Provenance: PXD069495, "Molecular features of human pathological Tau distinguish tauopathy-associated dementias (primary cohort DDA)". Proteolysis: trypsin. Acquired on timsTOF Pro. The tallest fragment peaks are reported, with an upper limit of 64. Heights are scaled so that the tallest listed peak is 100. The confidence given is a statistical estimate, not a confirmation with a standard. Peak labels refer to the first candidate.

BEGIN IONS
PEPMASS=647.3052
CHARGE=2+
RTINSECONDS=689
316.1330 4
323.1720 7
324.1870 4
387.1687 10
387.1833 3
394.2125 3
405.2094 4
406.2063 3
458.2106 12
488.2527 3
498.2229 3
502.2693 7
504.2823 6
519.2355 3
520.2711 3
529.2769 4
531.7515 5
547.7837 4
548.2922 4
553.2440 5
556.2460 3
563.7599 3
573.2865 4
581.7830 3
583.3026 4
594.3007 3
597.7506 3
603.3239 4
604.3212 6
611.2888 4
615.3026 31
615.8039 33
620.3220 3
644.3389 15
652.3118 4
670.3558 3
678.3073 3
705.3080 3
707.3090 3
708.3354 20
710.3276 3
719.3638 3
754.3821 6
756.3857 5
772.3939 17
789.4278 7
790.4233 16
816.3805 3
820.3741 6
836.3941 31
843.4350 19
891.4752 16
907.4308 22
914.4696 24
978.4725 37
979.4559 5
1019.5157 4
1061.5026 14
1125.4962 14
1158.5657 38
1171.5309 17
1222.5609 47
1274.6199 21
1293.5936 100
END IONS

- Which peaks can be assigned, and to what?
  * 405.2094 = y3
* 504.2823 = y4
* 708.3354 = y6
* 836.3941 = y7
* 907.4308 = y8
* 978.4725 = y9
* 1125.4962 = y10
* 1222.5609 = y11
* 316.1330 = b3
* 387.1687 = b4
* 458.2106 = b5
* 644.3389 = y6-CH4SO
* 772.3939 = y7-CH4SO
* 843.4350 = y8-CH4SO
* 914.4696 = y9-CH4SO
* 1061.5026 = y10-CH4SO
* 1158.5657 = y11-CH4SO
* 323.1720 = b4-CH4SO
* 615.3026 = precursor-CH4SO(2+)
* 1293.5936 = precursor
* 615.8039 = precursor-CH4SO(2+) M+1

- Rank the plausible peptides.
  APM[Oxidation]AAQGM[Oxidation]VETR
Confidence: 99%

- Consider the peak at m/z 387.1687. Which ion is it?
  The peak at m/z 387.1687 is b4: the first 4 residues (APMA), charge 1+.

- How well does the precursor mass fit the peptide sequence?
  m/z (calc) = 647.2999; error = +8.1 ppm.

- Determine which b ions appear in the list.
  b3, b4 and b5.